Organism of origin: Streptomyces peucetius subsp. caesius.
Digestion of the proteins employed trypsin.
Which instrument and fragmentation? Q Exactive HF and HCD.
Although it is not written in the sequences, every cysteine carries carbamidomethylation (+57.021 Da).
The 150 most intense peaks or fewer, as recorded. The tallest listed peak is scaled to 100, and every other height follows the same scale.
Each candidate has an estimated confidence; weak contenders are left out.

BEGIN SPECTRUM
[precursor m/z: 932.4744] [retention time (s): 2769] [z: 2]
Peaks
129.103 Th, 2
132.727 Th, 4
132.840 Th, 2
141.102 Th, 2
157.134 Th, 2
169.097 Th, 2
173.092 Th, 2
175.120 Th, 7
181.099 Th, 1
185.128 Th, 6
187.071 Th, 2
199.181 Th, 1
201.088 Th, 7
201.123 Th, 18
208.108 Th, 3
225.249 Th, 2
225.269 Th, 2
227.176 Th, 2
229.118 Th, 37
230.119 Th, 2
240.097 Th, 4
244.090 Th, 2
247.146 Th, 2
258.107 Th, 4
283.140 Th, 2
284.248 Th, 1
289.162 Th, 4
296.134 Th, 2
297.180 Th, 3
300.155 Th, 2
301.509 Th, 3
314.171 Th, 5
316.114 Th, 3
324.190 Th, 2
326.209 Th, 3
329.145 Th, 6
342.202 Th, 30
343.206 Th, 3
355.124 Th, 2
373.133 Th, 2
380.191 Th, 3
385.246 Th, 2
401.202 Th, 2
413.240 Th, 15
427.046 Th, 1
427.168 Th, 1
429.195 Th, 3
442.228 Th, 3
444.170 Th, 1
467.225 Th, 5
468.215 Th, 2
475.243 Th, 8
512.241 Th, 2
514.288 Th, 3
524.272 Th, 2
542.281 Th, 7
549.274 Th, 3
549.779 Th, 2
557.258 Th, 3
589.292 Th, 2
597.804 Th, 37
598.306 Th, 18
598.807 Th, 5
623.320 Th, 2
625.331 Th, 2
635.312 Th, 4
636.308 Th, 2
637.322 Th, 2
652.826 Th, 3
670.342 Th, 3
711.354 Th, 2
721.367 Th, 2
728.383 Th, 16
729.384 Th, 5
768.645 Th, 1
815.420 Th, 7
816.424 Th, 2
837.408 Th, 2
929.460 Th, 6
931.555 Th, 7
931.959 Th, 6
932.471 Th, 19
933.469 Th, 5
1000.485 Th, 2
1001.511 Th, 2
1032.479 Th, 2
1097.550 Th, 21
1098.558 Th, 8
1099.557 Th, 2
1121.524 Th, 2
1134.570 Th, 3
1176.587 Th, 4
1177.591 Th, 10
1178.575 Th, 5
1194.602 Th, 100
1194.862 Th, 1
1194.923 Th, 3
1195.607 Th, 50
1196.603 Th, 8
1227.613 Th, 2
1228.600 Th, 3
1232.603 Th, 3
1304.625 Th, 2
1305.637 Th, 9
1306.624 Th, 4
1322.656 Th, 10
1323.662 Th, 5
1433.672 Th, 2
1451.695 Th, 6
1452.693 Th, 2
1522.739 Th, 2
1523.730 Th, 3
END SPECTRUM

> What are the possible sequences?
DLLAEQPPANSPGVWNR [99%]

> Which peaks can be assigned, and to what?
141.102 → int PA-CO
157.134 → int LA-CO
169.097 → int PA
173.092 → int AE-CO
175.120 → y1
185.128 → int LA
199.181 → int LL-CO
201.088 → int AE
201.123 → a2
227.176 → int LL
229.118 → b2
230.119 → b2 isotope
240.097 → int EQ-H2O
258.107 → int EQ
283.140 → int PAN
289.162 → y2
314.171 → int LAE
324.190 → b3-H2O
329.145 → int AEQ
342.202 → b3
343.206 → b3 isotope
380.191 → int PPAN
385.246 → a4
413.240 → b4
442.228 → int LAEQ
467.225 → int PPANS
475.243 → y3
514.288 → a5
524.272 → b5-H2O
542.281 → b5
549.274 → y10++
549.779 → y10++ isotope
589.292 → y11-NH3++
597.804 → y11++
598.306 → y11++ isotope
598.807 → y11++ 2nd isotope
652.826 → y12-H2O++
670.342 → b6
711.354 → y6-NH3
728.383 → y6
729.384 → y6 isotope
815.420 → y7
816.424 → y7 isotope
929.460 → y8
932.471 → precursor++
1097.550 → y10
1098.558 → y10 isotope
1099.557 → y10 2nd isotope
1176.587 → y11-H2O
1194.602 → y11
1195.607 → y11 isotope
1196.603 → y11 2nd isotope
1305.637 → y12-NH3
1322.656 → y12
1323.662 → y12 isotope
1451.695 → y13
1452.693 → y13 isotope
1522.739 → y14
1523.730 → y14 isotope

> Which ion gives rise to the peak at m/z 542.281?
m/z 542.281 represents b5, namely the first 5 residues (DLLAE), charge 1+.

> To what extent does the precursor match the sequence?
A theoretical m/z of 932.4710 puts the error at +3.6 ppm.

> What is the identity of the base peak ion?
m/z 1194.602 is labelled y11, which refers to the last 11 residues (PPANSPGVWNR), charge 1+.